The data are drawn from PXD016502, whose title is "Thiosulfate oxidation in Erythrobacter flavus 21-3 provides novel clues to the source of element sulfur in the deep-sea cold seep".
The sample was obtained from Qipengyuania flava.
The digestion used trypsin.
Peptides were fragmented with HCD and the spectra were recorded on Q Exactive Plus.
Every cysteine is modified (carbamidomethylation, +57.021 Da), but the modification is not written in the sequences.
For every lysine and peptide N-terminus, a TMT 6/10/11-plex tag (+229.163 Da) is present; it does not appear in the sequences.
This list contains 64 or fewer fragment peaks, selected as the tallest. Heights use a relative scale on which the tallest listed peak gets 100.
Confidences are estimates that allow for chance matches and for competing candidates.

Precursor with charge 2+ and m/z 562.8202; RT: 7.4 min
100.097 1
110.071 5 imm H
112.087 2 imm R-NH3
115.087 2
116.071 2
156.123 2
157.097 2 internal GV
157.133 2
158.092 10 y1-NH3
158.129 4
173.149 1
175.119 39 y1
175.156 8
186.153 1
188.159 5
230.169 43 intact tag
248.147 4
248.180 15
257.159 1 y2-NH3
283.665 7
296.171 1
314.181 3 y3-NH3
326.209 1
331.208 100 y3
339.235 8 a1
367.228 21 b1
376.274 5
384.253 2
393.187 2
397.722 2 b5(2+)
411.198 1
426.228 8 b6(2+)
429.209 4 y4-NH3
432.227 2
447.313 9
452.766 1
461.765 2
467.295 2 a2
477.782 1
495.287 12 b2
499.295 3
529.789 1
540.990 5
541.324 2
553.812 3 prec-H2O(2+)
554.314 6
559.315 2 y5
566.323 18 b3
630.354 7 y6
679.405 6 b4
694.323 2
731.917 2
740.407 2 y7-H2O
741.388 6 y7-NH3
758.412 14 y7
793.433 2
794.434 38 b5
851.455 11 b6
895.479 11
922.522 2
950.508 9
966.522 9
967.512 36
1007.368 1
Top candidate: HQAIDGVR
Assignment confidence: confident
Modified residues: only the fixed ones
Molecular formula: C45[13C]4H82N15[15N]O14
Calculated mass: 1123.6301 Da
Mass error: -3.8 ppm
Explained intensity: 68%
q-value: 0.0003
Organism: Qipengyuania flava